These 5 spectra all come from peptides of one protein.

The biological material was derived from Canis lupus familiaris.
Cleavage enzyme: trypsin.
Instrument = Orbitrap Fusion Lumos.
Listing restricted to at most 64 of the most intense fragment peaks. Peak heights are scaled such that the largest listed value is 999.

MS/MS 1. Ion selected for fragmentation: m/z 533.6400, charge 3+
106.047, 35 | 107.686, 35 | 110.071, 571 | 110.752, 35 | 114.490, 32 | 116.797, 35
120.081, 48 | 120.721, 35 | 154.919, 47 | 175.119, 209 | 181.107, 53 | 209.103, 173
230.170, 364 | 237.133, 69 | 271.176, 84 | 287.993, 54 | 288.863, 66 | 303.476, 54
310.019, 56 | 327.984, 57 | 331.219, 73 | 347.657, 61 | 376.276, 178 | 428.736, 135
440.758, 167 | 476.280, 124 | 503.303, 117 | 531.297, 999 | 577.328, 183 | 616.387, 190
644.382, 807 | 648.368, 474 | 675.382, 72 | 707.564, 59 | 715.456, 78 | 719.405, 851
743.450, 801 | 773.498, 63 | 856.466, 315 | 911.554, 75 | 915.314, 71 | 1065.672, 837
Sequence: [TMT6plex]-TAEIVHAATTSLR, 99%
Assigned peaks: [(175.119, "y1"), (476.280, "y4"), (577.328, "y5"), (648.368, "y6"), (719.405, "y7"), (856.466, "y8"), (428.736, "y8++"), (331.219, "b1"), (531.297, "b3"), (644.382, "b4"), (743.450, "b5"), (440.758, "b6++"), (271.176, "y2-NH3"), (503.303, "a3"), (616.387, "a4"), (715.456, "a5"), (181.107, "int. HA-CO"), (209.103, "int. HA"), (237.133, "int. VH"), (110.071, "imm(H)"), (230.170, "tag ion")]

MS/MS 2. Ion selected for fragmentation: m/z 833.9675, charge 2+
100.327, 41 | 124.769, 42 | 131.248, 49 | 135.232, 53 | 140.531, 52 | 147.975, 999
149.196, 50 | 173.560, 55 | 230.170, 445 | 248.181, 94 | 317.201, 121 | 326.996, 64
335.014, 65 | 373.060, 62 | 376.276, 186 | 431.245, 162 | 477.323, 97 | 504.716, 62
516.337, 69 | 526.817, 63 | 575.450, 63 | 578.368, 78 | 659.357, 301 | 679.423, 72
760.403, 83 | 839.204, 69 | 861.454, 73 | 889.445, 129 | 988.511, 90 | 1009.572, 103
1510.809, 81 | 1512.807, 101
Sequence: [TMT6plex]-SNLDTEVTTTK[TMT6plex], 99%
Assigned peaks: [(376.276, "y1"), (477.323, "y2"), (578.368, "y3"), (679.423, "y4"), (317.201, "b1"), (431.245, "b2"), (659.357, "b4"), (760.403, "b5"), (889.445, "b6"), (988.511, "b7"), (516.337, "a3"), (861.454, "a6"), (230.170, "tag ion")]

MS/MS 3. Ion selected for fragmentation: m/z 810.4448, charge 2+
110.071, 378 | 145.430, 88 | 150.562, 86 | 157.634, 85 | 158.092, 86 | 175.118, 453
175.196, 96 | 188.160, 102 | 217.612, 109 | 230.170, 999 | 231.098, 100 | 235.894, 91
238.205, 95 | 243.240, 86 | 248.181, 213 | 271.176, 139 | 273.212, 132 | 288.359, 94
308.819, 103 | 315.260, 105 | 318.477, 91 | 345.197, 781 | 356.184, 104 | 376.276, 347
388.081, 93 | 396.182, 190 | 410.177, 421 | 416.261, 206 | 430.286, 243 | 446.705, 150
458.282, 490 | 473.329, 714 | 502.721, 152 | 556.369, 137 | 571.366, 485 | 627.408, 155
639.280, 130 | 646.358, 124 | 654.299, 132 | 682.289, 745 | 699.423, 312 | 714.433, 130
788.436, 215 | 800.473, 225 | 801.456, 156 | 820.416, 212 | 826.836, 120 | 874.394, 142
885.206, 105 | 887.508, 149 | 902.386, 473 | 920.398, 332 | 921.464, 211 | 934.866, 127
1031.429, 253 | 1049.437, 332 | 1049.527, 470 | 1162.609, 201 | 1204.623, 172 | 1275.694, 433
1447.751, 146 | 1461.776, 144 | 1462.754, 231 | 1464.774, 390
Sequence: [TMT6plex]-DLIQTSSTEQLR, 99%
Assigned peaks: [(175.118, "y1"), (416.261, "y3"), (646.358, "y5"), (820.416, "y7"), (921.464, "y8"), (1049.527, "y9"), (1162.609, "y10"), (1275.694, "y11"), (345.197, "b1"), (458.282, "b2"), (571.366, "b3"), (699.423, "b4"), (800.473, "b5"), (887.508, "b6"), (1204.623, "b9"), (158.092, "y1-NH3"), (271.176, "y2-NH3"), (430.286, "a2"), (230.170, "tag ion")]

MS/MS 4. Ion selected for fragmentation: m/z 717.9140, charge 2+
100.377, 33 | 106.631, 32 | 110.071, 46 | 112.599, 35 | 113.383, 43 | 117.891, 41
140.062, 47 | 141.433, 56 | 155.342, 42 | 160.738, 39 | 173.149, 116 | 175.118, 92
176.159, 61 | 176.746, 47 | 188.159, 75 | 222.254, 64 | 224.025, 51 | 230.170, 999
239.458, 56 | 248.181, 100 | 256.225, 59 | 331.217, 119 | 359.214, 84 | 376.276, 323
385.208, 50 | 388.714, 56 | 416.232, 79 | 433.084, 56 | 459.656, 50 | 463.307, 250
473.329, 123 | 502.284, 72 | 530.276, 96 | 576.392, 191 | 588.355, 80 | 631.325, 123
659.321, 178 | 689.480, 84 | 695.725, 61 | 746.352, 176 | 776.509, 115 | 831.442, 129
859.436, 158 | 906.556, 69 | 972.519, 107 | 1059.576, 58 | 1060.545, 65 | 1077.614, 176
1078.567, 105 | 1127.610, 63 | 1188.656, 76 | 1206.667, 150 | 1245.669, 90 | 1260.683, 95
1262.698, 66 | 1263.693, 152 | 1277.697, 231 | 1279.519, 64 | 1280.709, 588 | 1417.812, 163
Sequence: [TMT6plex]-EGNESLLSK[TMT6plex], 99%
Assigned peaks: [(376.276, "y1"), (463.307, "y2"), (576.392, "y3"), (689.480, "y4"), (776.509, "y5"), (359.214, "b1"), (416.232, "b2"), (530.276, "b3"), (659.321, "b4"), (746.352, "b5"), (859.436, "b6"), (972.519, "b7"), (331.217, "a1"), (502.284, "a3"), (631.325, "a4"), (831.442, "a6"), (230.170, "tag ion")]

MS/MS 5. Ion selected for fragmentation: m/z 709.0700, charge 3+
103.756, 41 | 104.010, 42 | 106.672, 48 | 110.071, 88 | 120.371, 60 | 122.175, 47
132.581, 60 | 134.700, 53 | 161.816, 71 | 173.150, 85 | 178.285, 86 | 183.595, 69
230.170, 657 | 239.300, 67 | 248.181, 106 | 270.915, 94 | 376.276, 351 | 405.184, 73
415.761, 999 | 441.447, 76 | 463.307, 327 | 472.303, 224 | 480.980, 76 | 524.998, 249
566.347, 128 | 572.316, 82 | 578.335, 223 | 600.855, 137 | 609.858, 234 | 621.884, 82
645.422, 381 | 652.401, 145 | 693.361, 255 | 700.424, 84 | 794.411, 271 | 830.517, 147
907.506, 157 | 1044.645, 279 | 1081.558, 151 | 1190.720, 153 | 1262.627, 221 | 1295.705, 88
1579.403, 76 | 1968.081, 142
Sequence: [TMT6plex]-K[TMT6plex]QDLTSSLTDDSK[TMT6plex], 99%
Assigned peaks: [(376.276, "y1"), (463.307, "y2"), (578.335, "y3"), (693.361, "y4"), (794.411, "y5"), (1081.558, "y8"), (830.517, "b3"), (415.761, "b3++"), (472.303, "b4++"), (1044.645, "b5"), (566.347, "b6++"), (609.858, "b7++"), (600.855, "b7-H2O++"), (230.170, "tag ion")]

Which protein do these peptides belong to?
Baculoviral IAP repeat containing 6 (BIRC6, A0A8C0ST79).